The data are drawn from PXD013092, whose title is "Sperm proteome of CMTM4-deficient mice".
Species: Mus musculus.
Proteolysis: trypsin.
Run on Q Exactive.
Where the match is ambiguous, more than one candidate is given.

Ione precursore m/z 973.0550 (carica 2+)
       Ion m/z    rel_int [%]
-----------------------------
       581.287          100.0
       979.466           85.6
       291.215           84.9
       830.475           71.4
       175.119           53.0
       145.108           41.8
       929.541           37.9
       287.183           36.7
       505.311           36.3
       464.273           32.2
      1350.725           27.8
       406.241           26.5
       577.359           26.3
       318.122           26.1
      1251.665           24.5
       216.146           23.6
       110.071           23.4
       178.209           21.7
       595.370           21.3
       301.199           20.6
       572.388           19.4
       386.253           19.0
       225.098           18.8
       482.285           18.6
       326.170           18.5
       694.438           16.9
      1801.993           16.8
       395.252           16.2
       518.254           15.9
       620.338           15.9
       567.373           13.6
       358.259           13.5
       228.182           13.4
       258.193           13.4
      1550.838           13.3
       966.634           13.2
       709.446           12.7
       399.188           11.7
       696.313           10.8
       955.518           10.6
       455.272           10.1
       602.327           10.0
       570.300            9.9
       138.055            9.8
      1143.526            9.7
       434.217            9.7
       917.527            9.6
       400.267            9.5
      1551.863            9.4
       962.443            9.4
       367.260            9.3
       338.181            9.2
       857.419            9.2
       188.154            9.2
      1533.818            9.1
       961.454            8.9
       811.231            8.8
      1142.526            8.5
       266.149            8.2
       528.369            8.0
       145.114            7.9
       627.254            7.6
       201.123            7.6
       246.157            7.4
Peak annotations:
- y4, 581.287
- y8, 979.466
- y1, 175.119
- cleaved tag, 145.108
- b3-H2O, 464.273
- y10, 1350.725
- b4-H2O, 577.359
- y2-NH3, 318.122
- y9, 1251.665
- immonium H, 110.071
- b4, 595.370
- SLVK[+144.1021] internal, 572.388
- HS internal, 225.098
- b3, 482.285
- b5, 694.438
- b2, 395.252
- a4, 567.373
- b1, 258.193
- y12, 1550.838
- b6, 966.634
- PSVD internal, 399.188
- y5, 696.313
- y3, 434.217
- y8-NH3, 962.443
- a2, 367.260
- HSL internal, 338.181
- y12-NH3, 1533.818
- y8-H2O, 961.454
- SL internal, 201.123
Possible sequences:
- [+144.1021]-LHSLVK[+144.1021]PSVDFVC[+57.0215]R, 90%
Modified residues: an iTRAQ 4-plex tag on the N-terminus, an iTRAQ 4-plex tag on K6 and carbamidomethylation on C13; Calculated monoisotopic mass: 1944.0859 Da; Backbone bonds with an ion: 10 of 13; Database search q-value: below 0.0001; Protein: Glutathione S-transferase LANCL1 (Lancl1, O89112); Residues: 240-253; Species: Mus musculus; Neutral mass: 1944.095 Da; Residues whose order the peaks leave open: P7-V9, V12-C13